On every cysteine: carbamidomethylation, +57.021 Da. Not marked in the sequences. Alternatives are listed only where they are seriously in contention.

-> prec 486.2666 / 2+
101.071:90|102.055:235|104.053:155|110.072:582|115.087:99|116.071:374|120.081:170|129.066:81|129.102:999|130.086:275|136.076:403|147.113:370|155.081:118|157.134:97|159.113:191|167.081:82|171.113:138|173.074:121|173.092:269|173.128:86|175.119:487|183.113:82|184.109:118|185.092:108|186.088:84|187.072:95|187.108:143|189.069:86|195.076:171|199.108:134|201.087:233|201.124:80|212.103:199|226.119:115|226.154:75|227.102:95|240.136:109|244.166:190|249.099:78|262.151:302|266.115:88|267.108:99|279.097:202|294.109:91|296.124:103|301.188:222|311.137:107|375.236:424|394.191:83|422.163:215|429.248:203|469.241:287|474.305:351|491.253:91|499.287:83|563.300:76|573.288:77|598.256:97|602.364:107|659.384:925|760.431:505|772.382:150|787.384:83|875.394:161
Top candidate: NPTGQVLSR (0.99)
Precursor error: -1.0 ppm
Share of listed intensity explained: 31%
Source protein: alanine transaminase (DPMN_092291, A0A9D4R0U8)
Residues: 256-264
Precursor neutral mass: 970.519 Da
Fragment ions: 101.071: Q immonium, 175.119: y1, 184.109: a2, 195.076: b2-NH3, 212.103: b2, 262.151: y2, 296.124: b3-NH3, 375.236: y3, 429.248: y8 2+, 474.305: y4, 602.364: y5, 659.384: y6, 760.431: y7

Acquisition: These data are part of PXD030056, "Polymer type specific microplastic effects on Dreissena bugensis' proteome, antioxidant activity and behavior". The sample originates from Dreissena rostriformis bugensis. Digest: trypsin. Note that the instrument was Q Exactive HF-X.